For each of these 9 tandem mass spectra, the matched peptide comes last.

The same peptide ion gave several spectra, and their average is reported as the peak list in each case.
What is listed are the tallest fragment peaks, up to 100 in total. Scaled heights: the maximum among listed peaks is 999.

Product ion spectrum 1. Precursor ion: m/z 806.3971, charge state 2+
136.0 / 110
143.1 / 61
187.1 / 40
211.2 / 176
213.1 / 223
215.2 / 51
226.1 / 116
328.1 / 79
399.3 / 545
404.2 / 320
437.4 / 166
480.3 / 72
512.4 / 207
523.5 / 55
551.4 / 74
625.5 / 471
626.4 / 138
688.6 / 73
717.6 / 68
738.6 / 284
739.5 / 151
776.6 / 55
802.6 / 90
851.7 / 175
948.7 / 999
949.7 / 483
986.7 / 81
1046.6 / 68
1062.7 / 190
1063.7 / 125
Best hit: C[+57.0215]EMENPLILIHDK
ID confidence: 99%
Other contenders: none in contention
Mods: carbamidomethylation on C1
Cleavages seen: 7 of 12
Assignments:
* 399.3 = y3
* 512.4 = y4
* 625.5 = y5
* 626.4 = y5 isotope
* 717.6 = y12-18^2
* 738.6 = y6
* 739.5 = y6 isotope
* 851.7 = y7
* 948.7 = y8
* 949.7 = y8 isotope
* 1062.7 = y9
* 1063.7 = y9 isotope

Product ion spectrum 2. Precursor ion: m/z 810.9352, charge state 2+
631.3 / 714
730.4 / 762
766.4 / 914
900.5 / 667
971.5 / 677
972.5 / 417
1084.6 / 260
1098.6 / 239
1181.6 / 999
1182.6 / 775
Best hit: EYFPLAAVVGQDAIK
ID confidence: 90%
Other contenders: none in contention
Mods: none
Cleavages seen: 6 of 14
Assignments:
* 631.3 = y6
* 730.4 = y7
* 900.5 = y9
* 971.5 = y10
* 972.5 = y10 isotope
* 1084.6 = y11
* 1181.6 = y12
* 1182.6 = y12 isotope

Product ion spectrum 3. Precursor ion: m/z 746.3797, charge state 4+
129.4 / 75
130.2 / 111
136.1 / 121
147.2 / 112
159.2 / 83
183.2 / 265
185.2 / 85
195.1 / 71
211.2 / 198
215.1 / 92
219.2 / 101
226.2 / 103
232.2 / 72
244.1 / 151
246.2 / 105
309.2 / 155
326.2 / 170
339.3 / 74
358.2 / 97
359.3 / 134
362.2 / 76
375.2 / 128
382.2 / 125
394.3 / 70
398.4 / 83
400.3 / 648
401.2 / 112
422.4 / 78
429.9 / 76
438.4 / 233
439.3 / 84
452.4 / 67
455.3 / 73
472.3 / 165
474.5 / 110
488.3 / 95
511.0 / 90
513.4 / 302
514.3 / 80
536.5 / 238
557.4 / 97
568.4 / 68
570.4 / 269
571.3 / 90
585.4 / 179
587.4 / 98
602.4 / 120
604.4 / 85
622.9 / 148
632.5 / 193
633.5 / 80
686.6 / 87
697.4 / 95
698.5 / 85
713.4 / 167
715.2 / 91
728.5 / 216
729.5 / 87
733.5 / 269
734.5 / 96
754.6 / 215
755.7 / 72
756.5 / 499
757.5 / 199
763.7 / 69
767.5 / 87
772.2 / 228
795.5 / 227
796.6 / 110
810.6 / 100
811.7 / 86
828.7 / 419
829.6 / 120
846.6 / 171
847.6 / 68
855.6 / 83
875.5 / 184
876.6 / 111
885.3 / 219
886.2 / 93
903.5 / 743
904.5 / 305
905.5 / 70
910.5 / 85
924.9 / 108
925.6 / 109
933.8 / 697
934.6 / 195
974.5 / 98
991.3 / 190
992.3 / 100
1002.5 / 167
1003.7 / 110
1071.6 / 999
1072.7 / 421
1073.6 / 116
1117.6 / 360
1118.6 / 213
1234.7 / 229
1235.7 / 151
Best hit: DFHIGWFVDPLINGHYPQIMQDLVK
ID confidence: 99%
Other contenders: none in contention
Mods: none
Cleavages seen: 21 of 24
Assignments:
* 130.2 = y1-17
* 136.1 = imm(Y)
* 147.2 = y1
* 159.2 = imm(W)
* 246.2 = y2
* 359.3 = y3
* 382.2 = b3-18
* 400.3 = b3
* 401.2 = b3 isotope
* 452.4 = b7^2
* 474.5 = y4
* 513.4 = b4
* 514.3 = b4 isotope
* 536.5 = y9^2
* 570.4 = b5
* 571.3 = b5 isotope
* 585.4 = y5-17
* 602.4 = y5
* 686.6 = y11^2
* 715.2 = y12^2
* 733.5 = y6
* 734.5 = y6 isotope
* 756.5 = b6
* 757.5 = b6 isotope
* 772.2 = y13^2
* 828.7 = y14^2
* 846.6 = y7
* 847.6 = y7 isotope
* 885.3 = y15^2
* 903.5 = b7
* 904.5 = b7 isotope
* 933.8 = y16^2
* 974.5 = y8 or a8
* 991.3 = y17^2
* 1002.5 = b8
* 1003.7 = b8 isotope
* 1071.6 = y9
* 1072.7 = y9 isotope
* 1117.6 = b9
* 1118.6 = b9 isotope
* 1234.7 = y10

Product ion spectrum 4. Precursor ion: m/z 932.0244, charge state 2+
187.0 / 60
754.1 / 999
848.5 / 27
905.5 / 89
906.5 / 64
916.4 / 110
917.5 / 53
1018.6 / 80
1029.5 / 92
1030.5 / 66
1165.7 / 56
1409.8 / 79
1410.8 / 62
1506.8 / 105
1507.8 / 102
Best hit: AVGEPPFFLGSAVLFAIK
ID confidence: 90%
Other contenders: none in contention
Mods: none
Cleavages seen: 6 of 17
Assignments:
* 754.1 = y14^2
* 848.5 = y8
* 905.5 = y9
* 906.5 = y9 isotope
* 1018.6 = y10
* 1165.7 = y11
* 1409.8 = y13
* 1410.8 = y13 isotope
* 1506.8 = y14
* 1507.8 = y14 isotope

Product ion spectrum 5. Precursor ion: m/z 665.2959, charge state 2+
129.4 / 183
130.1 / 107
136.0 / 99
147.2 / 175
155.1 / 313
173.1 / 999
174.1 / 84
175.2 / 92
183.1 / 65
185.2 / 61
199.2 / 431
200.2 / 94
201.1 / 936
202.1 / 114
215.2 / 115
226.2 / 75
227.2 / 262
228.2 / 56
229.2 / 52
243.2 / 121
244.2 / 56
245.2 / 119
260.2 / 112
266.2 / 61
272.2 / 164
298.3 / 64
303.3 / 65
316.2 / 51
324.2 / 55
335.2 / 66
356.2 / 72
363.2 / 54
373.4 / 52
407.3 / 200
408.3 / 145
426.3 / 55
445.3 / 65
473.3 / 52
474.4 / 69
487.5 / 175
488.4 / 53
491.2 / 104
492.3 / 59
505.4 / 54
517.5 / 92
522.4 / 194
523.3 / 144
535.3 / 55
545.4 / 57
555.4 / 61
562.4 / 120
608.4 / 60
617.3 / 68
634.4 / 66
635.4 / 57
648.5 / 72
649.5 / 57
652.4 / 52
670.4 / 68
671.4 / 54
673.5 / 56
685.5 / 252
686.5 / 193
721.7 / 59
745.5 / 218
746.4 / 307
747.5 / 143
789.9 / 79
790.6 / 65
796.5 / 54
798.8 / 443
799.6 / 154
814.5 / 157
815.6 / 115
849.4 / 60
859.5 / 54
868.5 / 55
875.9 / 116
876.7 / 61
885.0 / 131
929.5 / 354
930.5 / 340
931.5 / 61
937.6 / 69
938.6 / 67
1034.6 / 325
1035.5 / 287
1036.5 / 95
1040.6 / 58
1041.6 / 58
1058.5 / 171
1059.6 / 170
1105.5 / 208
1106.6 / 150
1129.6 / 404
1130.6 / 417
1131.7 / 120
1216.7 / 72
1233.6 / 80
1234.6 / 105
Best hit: AEAEDEYDFLK
ID confidence: 99%
Other contenders: none in contention
Mods: none
Cleavages seen: 9 of 10
Assignments:
* 130.1 = y1-17
* 136.0 = imm(Y)
* 147.2 = y1
* 173.1 = a2
* 183.1 = b2-18
* 201.1 = b2
* 243.2 = y2-17
* 260.2 = y2
* 272.2 = b3
* 407.3 = y3
* 505.4 = y4-17
* 522.4 = y4
* 617.3 = a6
* 685.5 = y5
* 796.5 = y6-18
* 814.5 = y6
* 929.5 = y7
* 1040.6 = y8-18
* 1041.6 = y8-17
* 1058.5 = y8
* 1129.6 = y9

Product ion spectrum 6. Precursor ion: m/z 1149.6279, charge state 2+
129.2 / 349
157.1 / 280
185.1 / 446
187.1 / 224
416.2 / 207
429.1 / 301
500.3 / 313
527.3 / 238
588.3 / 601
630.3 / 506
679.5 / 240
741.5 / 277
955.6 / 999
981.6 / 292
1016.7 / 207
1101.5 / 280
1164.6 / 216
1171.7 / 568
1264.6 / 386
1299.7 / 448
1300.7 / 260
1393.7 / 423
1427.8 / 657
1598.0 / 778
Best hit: ALQQM[+15.9949]LGLQQTDTPVVGIITR
ID confidence: 90%
Other contenders: none in contention
Mods: oxidation on M5
Cleavages seen: 7 of 20
Assignments:
* 157.1 = a2 or y1-18
* 185.1 = b2
* 527.3 = y10-18^2 or y10-17^2
* 588.3 = b5
* 741.5 = b7-17
* 955.6 = y9
* 981.6 = b9-18
* 1171.7 = y11
* 1299.7 = y12
* 1300.7 = y12 isotope
* 1427.8 = y13
* 1598.0 = y15

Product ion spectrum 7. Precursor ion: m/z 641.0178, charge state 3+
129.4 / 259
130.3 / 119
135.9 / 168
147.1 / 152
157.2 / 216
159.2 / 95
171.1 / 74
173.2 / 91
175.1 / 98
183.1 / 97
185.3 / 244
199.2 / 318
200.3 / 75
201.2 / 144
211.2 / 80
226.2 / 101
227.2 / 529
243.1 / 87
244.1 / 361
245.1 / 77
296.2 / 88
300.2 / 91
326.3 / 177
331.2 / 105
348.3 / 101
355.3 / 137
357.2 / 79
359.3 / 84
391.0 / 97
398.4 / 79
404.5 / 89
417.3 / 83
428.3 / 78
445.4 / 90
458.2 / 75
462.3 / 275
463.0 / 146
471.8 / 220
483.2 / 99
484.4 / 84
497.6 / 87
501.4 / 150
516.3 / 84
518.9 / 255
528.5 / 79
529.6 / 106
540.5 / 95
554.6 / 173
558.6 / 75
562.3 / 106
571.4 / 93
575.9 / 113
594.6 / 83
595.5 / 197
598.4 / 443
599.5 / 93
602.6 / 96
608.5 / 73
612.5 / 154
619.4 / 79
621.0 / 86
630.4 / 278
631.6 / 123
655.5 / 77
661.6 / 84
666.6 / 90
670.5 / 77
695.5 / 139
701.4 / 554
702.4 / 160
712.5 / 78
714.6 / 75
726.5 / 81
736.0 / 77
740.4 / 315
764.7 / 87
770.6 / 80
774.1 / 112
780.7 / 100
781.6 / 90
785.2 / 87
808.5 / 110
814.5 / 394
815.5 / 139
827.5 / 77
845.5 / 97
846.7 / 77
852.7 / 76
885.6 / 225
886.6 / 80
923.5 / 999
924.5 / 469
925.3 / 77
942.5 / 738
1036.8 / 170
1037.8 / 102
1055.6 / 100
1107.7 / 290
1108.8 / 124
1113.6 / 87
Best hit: AALRADPLDLALAEQEPK
ID confidence: 99%
Other contenders: none in contention
Mods: none
Cleavages seen: 11 of 17
Assignments:
* 147.1 = y1
* 226.2 = y2-18
* 227.2 = y2-17
* 244.1 = y2
* 348.3 = b7^2
* 462.3 = b9^2
* 501.4 = y4
* 518.9 = b10^2
* 554.6 = b11^2
* 598.4 = b6
* 599.5 = b6 isotope
* 630.4 = y5
* 631.6 = y5 isotope
* 695.5 = b7
* 701.4 = y6
* 702.4 = y6 isotope
* 808.5 = b8
* 814.5 = y7
* 815.5 = y7 isotope
* 885.6 = y8
* 886.6 = y8 isotope
* 923.5 = b9
* 924.5 = b9 isotope
* 1107.7 = b11
* 1108.8 = b11 isotope
* 1113.6 = y10

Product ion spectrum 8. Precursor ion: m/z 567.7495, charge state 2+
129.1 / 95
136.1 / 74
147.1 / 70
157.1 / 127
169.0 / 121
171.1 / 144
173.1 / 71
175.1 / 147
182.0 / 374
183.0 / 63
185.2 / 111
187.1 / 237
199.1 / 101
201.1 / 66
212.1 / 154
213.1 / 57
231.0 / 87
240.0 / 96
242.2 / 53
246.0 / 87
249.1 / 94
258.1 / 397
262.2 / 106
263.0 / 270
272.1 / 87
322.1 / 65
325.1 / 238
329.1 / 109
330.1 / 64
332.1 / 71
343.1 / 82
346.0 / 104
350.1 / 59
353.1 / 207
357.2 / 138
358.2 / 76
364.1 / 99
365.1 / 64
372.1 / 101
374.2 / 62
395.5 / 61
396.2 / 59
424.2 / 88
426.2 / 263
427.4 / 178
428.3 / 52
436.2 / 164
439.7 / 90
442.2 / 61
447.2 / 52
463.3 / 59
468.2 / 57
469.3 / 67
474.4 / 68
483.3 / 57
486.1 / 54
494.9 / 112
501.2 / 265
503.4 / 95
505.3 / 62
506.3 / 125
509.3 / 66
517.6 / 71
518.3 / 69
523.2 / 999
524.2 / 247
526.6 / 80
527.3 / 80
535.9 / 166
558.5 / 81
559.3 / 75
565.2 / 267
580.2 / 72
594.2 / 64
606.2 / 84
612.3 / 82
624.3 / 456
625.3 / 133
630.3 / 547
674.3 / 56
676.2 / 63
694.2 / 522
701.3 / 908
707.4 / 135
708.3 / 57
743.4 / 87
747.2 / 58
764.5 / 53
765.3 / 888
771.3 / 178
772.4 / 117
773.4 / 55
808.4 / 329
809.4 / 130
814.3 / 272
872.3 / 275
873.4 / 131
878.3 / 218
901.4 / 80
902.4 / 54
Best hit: DM[+15.9949]TM[+15.9949]TPPGPR
ID confidence: 99%
Other contenders: none in contention
Mods: oxidation on M2 and oxidation on M4
Cleavages seen: 8 of 9
Assignments:
* 157.1 = y1-18
* 175.1 = y1
* 262.2 = y5^2
* 263.0 = b2
* 272.1 = y2
* 329.1 = y3
* 346.0 = b3-18
* 364.1 = b3
* 426.2 = y4
* 523.2 = y5
* 524.2 = y5 isotope
* 594.2 = b5-18
* 612.3 = b5
* 624.3 = y6
* 625.3 = y6 isotope
* 771.3 = y7
* 872.3 = y8
* 873.4 = y8 isotope

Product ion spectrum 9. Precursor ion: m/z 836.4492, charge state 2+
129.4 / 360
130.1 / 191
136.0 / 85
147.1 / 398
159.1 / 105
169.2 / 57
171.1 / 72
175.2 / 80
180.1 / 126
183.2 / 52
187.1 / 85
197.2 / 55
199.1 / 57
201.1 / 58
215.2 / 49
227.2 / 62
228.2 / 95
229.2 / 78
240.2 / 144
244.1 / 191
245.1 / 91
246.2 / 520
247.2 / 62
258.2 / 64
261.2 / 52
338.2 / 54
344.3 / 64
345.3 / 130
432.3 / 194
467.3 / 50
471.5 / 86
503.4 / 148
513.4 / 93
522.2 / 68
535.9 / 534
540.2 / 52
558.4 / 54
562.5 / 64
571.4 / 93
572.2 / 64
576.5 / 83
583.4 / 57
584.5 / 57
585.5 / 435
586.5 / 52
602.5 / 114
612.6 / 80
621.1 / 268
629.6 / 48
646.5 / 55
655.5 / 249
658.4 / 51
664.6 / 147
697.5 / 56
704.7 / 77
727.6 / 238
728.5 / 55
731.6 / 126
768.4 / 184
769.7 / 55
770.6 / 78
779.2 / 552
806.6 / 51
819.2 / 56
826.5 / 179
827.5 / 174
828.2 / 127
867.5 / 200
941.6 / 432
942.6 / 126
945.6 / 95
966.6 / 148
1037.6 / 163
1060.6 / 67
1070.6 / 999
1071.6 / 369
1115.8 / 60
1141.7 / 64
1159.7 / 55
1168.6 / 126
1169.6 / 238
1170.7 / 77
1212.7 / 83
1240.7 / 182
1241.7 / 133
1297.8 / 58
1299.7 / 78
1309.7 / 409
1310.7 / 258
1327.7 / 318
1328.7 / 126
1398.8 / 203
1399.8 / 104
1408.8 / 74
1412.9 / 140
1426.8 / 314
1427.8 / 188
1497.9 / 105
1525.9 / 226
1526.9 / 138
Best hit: DQIRVDVDEVASVVK
ID confidence: 99%
Other contenders: none in contention
Mods: none
Cleavages seen: 14 of 14
Assignments:
* 147.1 = y1
* 227.2 = b2-17
* 228.2 = y2-18
* 244.1 = b2
* 246.2 = y2
* 345.3 = y3
* 432.3 = y4
* 471.5 = b8^2
* 503.4 = y5
* 513.4 = b4
* 535.9 = b9^2
* 571.4 = y11-18^2
* 585.5 = b10^2
* 602.5 = y6
* 658.4 = y12^2
* 664.6 = b12^2
* 727.6 = b6
* 728.5 = b6 isotope
* 731.6 = y7
* 779.2 = y14^2
* 826.5 = b7
* 941.6 = b8
* 942.6 = b8 isotope
* 945.6 = y9
* 1060.6 = y10
* 1070.6 = b9
* 1071.6 = b9 isotope
* 1159.7 = y11
* 1169.6 = b10
* 1170.7 = b10 isotope
* 1212.7 = a11
* 1240.7 = b11
* 1241.7 = b11 isotope
* 1297.8 = y12-18
* 1299.7 = a12
* 1309.7 = b12-18
* 1327.7 = b12
* 1328.7 = b12 isotope
* 1398.8 = a13
* 1408.8 = b13-18
* 1426.8 = b13
* 1427.8 = b13 isotope
* 1497.9 = a14
* 1525.9 = b14
* 1526.9 = b14 isotope

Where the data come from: Material from Zea mays was analysed. Fragmentation method: HCD. Low-resolution MS/MS; allow 0.5 m/z on fragment masses.